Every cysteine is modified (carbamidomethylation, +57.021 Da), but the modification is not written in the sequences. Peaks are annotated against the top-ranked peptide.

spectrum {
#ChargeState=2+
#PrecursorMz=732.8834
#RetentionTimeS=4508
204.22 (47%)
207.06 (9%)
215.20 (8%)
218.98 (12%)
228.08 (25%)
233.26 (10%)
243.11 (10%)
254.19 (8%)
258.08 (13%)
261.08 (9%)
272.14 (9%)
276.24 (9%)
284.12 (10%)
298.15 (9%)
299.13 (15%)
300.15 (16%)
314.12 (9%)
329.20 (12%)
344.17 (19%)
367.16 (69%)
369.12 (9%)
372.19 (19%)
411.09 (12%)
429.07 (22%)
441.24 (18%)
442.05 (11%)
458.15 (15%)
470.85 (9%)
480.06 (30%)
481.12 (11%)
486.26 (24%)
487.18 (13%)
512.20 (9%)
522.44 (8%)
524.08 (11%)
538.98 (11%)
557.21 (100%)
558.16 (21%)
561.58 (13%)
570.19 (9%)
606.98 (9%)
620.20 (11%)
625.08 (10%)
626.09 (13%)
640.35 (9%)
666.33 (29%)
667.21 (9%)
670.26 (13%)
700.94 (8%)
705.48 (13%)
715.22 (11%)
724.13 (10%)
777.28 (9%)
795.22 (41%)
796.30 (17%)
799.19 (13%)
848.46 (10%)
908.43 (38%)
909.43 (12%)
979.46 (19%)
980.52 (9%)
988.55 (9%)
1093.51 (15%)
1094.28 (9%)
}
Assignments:
m/z 204.22: y2
m/z 367.16: y3
m/z 666.33: y5
m/z 795.22: y6
m/z 908.43: y7
m/z 979.46: y8
m/z 1093.51: y9
m/z 372.19: b3
m/z 486.26: b4
m/z 557.21: b5
m/z 670.26: b6
m/z 344.17: a3
m/z 458.15: a4
m/z 558.16: b5 iso1
m/z 667.21: y5 iso1
m/z 796.30: y6 iso1
m/z 909.43: y7 iso1
m/z 980.52: y8 iso1
Putative IDs:
#1 (pyro)-QFINALEWLYGK: confident
Modifications: cyclisation to pyroglutamate on the N-terminus | Formula: C72H101N15O18 | Calculated mass: 1463.7449 Da | Bond coverage: 7 of 11 | Source protein: Uncharacterized protein YbbA (ybbA, P55192) | Location: 234-245 | Species: Bacillus subtilis | Observed mass: 1463.752 Da

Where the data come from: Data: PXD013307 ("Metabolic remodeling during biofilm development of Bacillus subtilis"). The analysed material came from Bacillus subtilis subsp. subtilis NCIB 3610 = ATCC 6051 = DSM 10. Experimental condition: strain: NCIB 3610; material: pellicle biofilm cells; time: 32 h. Digestion enzyme: trypsin. The method of fragmentation was HCD. Low-resolution MS/MS; allow 0.5 m/z on fragment masses.